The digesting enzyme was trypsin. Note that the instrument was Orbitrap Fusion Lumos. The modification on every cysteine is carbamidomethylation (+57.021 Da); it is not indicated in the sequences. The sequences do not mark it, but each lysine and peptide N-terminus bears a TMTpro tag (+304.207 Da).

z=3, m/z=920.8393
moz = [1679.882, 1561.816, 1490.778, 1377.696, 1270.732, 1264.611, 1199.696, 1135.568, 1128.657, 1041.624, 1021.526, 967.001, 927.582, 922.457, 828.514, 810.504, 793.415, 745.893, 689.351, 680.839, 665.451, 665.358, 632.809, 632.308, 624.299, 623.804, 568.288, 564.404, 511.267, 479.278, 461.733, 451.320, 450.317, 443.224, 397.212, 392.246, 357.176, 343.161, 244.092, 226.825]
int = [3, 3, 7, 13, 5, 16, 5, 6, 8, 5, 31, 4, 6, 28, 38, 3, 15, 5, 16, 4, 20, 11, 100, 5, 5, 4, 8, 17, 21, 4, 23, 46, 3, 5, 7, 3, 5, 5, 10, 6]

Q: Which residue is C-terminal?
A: Lysine [K].

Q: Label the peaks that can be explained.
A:
  451.320 y(1) +K
  564.404 y(2) +I
  665.451 y(3) +T
  828.514 y(4) +Y
  927.582 y(5) +V
  1041.624 y(6) +N
  1128.657 y(7) +S
  1199.696 y(8) +A
  1270.732 y(9) +A
  392.246 b(1) +S
  479.278 b(2) +S
  665.358 b(3) +W
  793.415 b(4) +Q
  922.457 b(5) +E
  1021.526 b(6) +V
  1135.568 b(7) +N
  1264.611 b(8) +E
  1377.696 b(9) +L
  1490.778 b(10) +I
  1561.816 b(11) +A
  810.504 y(4)-H2O
  244.092 internal-NE
  343.161 internal-EVN
  357.176 internal-QEV

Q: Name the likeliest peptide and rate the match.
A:
1. SSWQEVNELIAASNVYTIK: confident, 99%